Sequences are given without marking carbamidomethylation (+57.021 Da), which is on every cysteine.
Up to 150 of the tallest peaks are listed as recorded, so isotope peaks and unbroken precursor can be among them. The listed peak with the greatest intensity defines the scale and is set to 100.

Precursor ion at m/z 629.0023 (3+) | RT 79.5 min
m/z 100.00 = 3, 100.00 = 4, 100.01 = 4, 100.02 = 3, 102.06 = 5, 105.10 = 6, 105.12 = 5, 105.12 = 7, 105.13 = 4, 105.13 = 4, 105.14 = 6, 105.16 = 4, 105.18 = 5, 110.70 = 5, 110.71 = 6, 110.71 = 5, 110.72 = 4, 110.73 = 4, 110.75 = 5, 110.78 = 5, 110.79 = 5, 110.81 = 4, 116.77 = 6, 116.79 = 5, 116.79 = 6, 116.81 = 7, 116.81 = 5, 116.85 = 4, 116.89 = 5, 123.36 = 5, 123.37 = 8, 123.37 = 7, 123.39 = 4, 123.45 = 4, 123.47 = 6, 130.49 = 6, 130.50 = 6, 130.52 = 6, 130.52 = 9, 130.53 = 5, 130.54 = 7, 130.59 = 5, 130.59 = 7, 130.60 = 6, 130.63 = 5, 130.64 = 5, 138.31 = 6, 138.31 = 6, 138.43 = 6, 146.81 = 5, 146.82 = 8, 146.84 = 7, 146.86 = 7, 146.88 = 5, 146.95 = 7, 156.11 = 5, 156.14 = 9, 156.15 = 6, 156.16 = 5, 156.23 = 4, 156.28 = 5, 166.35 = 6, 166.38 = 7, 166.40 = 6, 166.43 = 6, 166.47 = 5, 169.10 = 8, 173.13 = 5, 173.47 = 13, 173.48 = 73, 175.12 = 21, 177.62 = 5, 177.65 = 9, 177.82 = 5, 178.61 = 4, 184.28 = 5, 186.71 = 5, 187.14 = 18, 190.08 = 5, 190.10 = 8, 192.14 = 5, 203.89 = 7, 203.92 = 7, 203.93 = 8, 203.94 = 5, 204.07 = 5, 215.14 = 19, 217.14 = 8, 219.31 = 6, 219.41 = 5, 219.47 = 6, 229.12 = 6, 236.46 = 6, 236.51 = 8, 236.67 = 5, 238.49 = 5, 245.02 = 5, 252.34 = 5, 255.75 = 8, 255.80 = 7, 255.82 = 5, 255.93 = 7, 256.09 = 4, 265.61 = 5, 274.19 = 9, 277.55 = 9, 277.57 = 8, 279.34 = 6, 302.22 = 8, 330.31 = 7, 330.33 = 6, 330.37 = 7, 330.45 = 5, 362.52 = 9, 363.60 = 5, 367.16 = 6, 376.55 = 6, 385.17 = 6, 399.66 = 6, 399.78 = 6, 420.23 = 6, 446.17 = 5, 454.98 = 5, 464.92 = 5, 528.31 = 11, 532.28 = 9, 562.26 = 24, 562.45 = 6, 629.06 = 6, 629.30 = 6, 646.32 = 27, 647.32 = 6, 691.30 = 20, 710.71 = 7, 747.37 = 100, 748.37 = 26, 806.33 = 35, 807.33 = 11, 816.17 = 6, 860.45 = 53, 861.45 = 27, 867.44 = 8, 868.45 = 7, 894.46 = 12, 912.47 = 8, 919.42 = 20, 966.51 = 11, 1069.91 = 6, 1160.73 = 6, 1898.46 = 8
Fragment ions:
175.12	y1 +R
274.19	y2 +V
532.28	y4 +EE
646.32	y5 +N
747.37	y6 +T
860.45	y7 +L
215.14	b2 +IT
528.31	b5 +LEA
912.47	b9
894.46	b9-H2O
187.14	a2
385.17	int. PAES
102.06	immonium E
647.32	y5 13C
748.37	y6 13C
861.45	y7 13C
Match: ITLEAPAESLLTNEEVR (0.99)
Modified residues: none | Chemical formula: C81H137N21O30 | Calculated mass: 1883.9840 Da | Explained intensity: 27% | Residues the ladder does not order: I1-T2, L3-A5, P6-S9

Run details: Taxon: Nitratidesulfovibrio vulgaris str. Hildenborough. Conditions of this sample: strain: Hildenborough DSM 644; material: whole cell pellet; treatment: no sulfamethoxazole; dose: 0 µM; medium: hydrogen, acetate, sulfate; time: day 31, late stationary phase; extract: tryptic digest of crude extract. Proteins were proteolysed with trypsin. The mass spectrometer used was Orbitrap Fusion, with HCD as the fragmentation method.